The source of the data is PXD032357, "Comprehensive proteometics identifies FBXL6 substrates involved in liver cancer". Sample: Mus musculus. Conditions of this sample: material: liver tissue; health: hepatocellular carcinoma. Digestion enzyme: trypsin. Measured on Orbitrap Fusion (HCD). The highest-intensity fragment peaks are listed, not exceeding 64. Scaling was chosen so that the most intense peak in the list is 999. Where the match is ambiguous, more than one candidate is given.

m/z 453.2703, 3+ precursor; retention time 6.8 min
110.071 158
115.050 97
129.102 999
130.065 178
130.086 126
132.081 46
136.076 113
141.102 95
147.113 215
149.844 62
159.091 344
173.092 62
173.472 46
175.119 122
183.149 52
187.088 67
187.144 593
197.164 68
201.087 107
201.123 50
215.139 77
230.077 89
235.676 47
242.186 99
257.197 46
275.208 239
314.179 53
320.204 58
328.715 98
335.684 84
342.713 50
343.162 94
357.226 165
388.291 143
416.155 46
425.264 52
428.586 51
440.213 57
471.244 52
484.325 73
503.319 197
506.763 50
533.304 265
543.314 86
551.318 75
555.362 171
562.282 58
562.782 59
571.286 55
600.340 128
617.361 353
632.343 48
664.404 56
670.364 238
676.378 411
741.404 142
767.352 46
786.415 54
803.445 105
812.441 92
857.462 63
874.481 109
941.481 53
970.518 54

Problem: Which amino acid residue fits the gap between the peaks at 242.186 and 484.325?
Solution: Taking the difference yields 242.139, in agreement with lysine (K) with a diglycine remnant of ubiquitin, residue mass 242.138.

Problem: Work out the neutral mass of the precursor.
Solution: 1356.789 Da, i.e. (m/z − 1.00728) × 3.

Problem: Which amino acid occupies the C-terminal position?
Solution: K (lysine).

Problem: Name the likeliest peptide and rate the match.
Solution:
#1 KLK(gg)AWNDIKK [0.85]
#2 K(gg)LKAWNDIKK [0.15]
Same sequence; the site is what is uncertain.

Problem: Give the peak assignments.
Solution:
| m/z | ion |
|---|---|
| 129.102 | y1-18 |
| 130.086 | y1-17 |
| 147.113 | y1 |
| 159.091 | imm W |
| 242.186 | b2 |
| 257.197 | y2-18 |
| 275.208 | y2 |
| 343.162 | int. NDI |
| 388.291 | y3 |
| 416.155 | int. WND |
| 484.325 | b3 |
| 503.319 | y4 |
| 555.362 | b4 |
| 600.340 | y5-17 |
| 617.361 | y5 |
| 786.415 | y6-17 |
| 803.445 | y6 |
| 874.481 | y7 |
| 970.518 | b7 |

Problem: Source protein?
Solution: Large ribosomal subunit protein uL4 (Rpl4, Q9D8E6), residues 173 to 182.

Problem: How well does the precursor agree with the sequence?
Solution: That is an error of +1.0 ppm, since the calculated m/z is 453.2699.

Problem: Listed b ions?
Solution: b2, b3, b4 and b7.

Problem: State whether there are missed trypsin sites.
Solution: The sequence shows 2: after K1 and K9.